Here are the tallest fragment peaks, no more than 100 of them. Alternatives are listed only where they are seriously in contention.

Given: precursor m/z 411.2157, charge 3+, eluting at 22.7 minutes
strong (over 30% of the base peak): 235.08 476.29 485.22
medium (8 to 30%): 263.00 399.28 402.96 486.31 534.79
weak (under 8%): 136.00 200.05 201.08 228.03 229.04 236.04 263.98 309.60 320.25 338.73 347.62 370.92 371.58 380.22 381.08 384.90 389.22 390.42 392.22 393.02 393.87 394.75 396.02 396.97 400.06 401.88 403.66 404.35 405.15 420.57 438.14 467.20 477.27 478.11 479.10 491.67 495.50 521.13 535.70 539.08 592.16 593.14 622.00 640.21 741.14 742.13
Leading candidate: YVEVTTTGPHK
Match confidence: high
Formula: C55H86N14O18
Monoisotopic mass: 1230.6245 Da
Share of listed intensity explained: 57%
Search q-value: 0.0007
Observed mass: 1230.625 Da
Peptide ends: one end was not made by the enzyme
Assignments: a2 = 235.08; b2 = 263.00; y4 = 438.14; y9-H2O++ = 476.29; y9++ = 485.22; y10++ = 534.79

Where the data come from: Untargeted LC-MS runs of samples labelled Opuntia (prickly pear cactus), in two groups coded E and EndoR that were acquired on different occasions. Cleaved with trypsin. How were the ions fragmented? By CID. Low-resolution MS/MS; allow 0.5 m/z on fragment masses.